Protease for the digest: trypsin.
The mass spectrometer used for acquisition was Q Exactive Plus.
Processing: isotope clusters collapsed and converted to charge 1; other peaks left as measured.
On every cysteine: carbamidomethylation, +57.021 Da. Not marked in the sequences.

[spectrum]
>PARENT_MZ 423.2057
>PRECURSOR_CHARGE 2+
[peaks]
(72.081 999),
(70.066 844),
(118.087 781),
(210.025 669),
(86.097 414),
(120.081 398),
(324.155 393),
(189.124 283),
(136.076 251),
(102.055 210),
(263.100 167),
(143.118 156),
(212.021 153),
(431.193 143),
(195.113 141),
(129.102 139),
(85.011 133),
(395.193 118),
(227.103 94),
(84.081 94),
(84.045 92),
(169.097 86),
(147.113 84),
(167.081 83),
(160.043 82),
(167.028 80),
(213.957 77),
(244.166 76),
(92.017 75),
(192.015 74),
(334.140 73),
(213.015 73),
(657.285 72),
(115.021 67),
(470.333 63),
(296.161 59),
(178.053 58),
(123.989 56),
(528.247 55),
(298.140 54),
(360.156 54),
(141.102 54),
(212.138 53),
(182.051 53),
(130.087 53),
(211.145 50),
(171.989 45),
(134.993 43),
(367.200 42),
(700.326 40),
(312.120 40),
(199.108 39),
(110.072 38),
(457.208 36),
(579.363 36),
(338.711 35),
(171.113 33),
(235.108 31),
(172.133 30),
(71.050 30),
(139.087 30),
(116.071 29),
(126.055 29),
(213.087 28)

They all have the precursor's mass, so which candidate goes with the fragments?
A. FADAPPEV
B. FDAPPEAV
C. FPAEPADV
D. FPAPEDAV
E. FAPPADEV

B, FDAPPEAV.

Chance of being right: 0.98
Peaks accounted for:
m/z 118.087: y1
m/z 189.124: y2
m/z 263.100: b2
m/z 334.140: b3
m/z 431.193: b4
m/z 528.247: b5
m/z 657.285: b6
m/z 171.113: y2-H2O
m/z 235.108: a2
m/z 141.102: int(AP-CO)
m/z 169.097: int(AP)
m/z 195.113: int(PP)
m/z 199.108: int(PE-CO)
m/z 227.103: int(PE)
m/z 298.140: int(PEA)
m/z 324.155: int(PPE)
m/z 395.193: int(APPE)
m/z 70.066: imm P
m/z 72.081: imm V
m/z 84.045: imm E-H2O
m/z 102.055: imm E
m/z 120.081: imm F